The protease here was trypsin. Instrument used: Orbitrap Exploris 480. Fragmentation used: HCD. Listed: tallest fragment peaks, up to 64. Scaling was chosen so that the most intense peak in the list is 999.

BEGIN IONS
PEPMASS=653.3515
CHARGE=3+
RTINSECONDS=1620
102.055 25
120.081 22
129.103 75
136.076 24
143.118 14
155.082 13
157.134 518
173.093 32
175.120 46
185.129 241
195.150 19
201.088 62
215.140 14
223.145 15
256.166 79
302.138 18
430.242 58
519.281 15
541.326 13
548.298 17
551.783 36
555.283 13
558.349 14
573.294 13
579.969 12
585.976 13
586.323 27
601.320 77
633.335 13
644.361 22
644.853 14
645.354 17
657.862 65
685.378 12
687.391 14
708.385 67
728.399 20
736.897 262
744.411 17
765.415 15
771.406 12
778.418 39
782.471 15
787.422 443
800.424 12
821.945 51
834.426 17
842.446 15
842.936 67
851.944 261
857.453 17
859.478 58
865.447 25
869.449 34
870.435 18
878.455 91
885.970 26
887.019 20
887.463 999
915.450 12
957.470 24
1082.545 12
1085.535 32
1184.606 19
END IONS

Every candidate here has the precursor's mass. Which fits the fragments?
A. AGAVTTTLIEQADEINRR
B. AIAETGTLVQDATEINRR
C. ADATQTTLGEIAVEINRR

AIAETGTLVQDATEINRR, labeled B.

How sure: secure
Annotation: E immonium (102.055), internal-AT-H2O (155.082), a2 (157.134), internal-AT (173.093), y1 (175.120), b2 (185.129), internal-AE (201.088), internal-TL (215.140), b3 (256.166), internal-AET (302.138), y7^2 (430.242), y4-NH3 (541.326), y9^2 (551.783), y4 (558.349), y10^2 (601.320), y11^2 (657.862), y5 (687.391), y12^2 (708.385), y13^2 (736.897), y6-NH3 (771.406), y14-H2O^2 (778.418), y14^2 (787.422), y7-NH3 (842.446), y15-H2O^2 (842.936), y15^2 (851.944), y7 (859.478), y16-H2O^2 (878.455), y16^2 (887.463), y8-NH3 (957.470), b11-NH3 (1082.545), y9-NH3 (1085.535), y10-NH3 (1184.606)